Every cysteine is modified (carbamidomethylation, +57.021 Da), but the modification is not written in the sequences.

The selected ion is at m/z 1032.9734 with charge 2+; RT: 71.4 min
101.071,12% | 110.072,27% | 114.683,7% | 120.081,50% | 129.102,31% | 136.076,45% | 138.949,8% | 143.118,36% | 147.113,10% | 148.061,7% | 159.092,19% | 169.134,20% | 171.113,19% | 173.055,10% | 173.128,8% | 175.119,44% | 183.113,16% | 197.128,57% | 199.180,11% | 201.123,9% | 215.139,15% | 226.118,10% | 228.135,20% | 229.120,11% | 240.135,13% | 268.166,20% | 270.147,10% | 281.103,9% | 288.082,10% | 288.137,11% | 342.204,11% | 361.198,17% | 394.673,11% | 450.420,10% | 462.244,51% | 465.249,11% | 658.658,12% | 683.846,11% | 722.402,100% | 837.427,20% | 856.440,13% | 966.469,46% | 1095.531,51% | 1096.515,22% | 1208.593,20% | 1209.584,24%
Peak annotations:
y1+ +R 175.119
y2+ +W 361.198
y3+ +T 462.244
y5+ +FI 722.402
y6+ +D 837.427
y7+ +E 966.469
y9+ +LE 1208.593
b2+ +LG 171.113
a2+ 143.118
int GD 173.055
int IT-H2O 197.128
int IT 215.139
int NL 228.135
int GDD 288.082
int TW 288.137
immonium F 120.081
immonium W 159.092
Ranking: {"LGLGDDDGNLEEDFITWR": 0.90}
Modifications: none
Taxon: Mus musculus
Peptide ends: one end was not made by the enzyme
Order taken from the database: L1-G2, L3-N9, L10-E11, F14-I15

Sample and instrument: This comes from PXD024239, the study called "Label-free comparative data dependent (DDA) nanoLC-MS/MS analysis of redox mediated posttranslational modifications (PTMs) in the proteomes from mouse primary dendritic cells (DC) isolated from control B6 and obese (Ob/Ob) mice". Sampled organism(s): Mus musculus. Peptides were generated by digestion with trypsin. Analysis was carried out on Q Exactive HF.